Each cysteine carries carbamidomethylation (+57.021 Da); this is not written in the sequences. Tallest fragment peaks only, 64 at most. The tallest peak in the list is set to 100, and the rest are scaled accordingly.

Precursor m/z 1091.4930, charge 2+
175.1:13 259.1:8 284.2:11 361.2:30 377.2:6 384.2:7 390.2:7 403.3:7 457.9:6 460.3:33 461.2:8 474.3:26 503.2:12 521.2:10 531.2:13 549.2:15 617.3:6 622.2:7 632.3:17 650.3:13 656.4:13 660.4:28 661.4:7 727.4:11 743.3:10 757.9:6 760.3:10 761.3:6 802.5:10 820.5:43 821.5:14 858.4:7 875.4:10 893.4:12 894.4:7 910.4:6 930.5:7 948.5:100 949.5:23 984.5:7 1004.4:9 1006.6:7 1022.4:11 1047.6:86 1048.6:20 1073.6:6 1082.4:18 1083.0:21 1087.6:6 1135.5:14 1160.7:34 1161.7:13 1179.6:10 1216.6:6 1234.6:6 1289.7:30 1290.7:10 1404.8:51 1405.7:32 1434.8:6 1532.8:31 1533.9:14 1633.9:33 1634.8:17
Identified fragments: 175.1 = y1 | 361.2 = y3 | 384.2 = b5-H2O | 474.3 = y4 | 521.2 = a6 | 531.2 = b6-H2O | 549.2 = b6 | 622.2 = a7 | 632.3 = b7-H2O | 650.3 = b7 | 660.4 = y6 | 661.4 = y6 isotope | 757.9 = y13-H2O++ | 760.3 = b8-H2O | 802.5 = y7-H2O | 820.5 = y7 | 821.5 = y7 isotope | 875.4 = b9-H2O | 893.4 = b9 | 894.4 = b9 isotope | 930.5 = y8-H2O | 948.5 = y8 | 949.5 = y8 isotope | 1004.4 = b10-H2O | 1022.4 = b10 | 1047.6 = y9 | 1048.6 = y9 isotope | 1082.4 = precursor-H2O++ | 1135.5 = b11 | 1160.7 = y10 | 1161.7 = y10 isotope | 1216.6 = b12-H2O | 1234.6 = b12 | 1289.7 = y11 | 1290.7 = y11 isotope | 1404.8 = y12 | 1405.7 = y12 isotope | 1532.8 = y13 | 1533.9 = y13 isotope | 1633.9 = y14 | 1634.8 = y14 isotope
ID: GGDDGFTQDEIVQCGEISVR (confidence 99%)
Error: +3.2 ppm
Bond coverage: 12 of 19
From protein: Exosome complex component Rrp42 (rrp42, A9A5D0)
Measured neutral mass: 2180.971 Da

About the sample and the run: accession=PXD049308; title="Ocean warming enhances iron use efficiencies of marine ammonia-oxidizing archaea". The sample comes from Nitrosopumilus maritimus SCM1. The study asks how growth temperature and iron availability interact to shape iron requirements and iron use efficiency in the marine ammonia-oxidizing archaeon Nitrosopumilus maritimus SCM1. Cultures were grown at 23, 27 and 32 °C under low-iron (250 nM) and high-iron (1.25 µM) conditions, and whole-cell proteomes were compared. Experimental condition: strain: SCM1; material: whole cells; medium: trace metal clean medium with 1 mM ammonia. The digestion used trypsin. Acquired on Orbitrap Fusion. Expect fragment mass errors of up to 0.5 m/z.